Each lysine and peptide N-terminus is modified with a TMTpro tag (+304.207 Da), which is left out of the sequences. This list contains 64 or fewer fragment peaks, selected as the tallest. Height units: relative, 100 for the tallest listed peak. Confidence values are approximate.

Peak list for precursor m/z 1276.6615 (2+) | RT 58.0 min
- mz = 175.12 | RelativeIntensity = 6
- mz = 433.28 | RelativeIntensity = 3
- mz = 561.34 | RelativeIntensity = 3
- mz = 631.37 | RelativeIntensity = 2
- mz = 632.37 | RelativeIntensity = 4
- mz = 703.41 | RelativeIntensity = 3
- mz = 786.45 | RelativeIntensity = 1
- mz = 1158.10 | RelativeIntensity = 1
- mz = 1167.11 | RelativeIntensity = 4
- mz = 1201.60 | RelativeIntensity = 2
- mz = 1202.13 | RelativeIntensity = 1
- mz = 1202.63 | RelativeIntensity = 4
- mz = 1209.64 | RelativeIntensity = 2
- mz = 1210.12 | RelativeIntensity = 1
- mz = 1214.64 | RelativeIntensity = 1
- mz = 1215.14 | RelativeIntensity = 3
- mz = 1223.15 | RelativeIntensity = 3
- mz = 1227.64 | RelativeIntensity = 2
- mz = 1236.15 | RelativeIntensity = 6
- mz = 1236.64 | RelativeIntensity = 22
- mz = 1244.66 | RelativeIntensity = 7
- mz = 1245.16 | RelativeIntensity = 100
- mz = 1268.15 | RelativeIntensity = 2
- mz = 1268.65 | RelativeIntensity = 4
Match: QQAAM[Oxidation]GSQGNLSAEVEQATRR (0.90)
Modified residues: oxidation on M5
Chemical formula: C96[13C]7H175N33[15N]2O38S
Monoisotopic mass: 2551.2734 Da
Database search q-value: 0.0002
Protein match: V-type proton ATPase subunit G 2 (Atp6v1g2, Q9WTT4)
Species: Mus musculus
Ions assigned: 175.12 (y1), 631.37 (y5), 433.28 (b1), 561.34 (b2), 632.37 (b3), 703.41 (b4), 786.45 (b5-CH4SO), 1244.66 (precursor-CH4SO^2), 1268.15 (precursor-NH3^2), 1268.65 (precursor-NH3^2 isotope)

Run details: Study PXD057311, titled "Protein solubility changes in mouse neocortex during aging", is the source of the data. The biological source of the sample is Mus musculus. Sample conditions: run type: fraction series; material: neocortex; fraction: basic pH fraction 42. Digested with trypsin. The peptide ions were fragmented by HCD; the mass spectrometer was Orbitrap Exploris 480.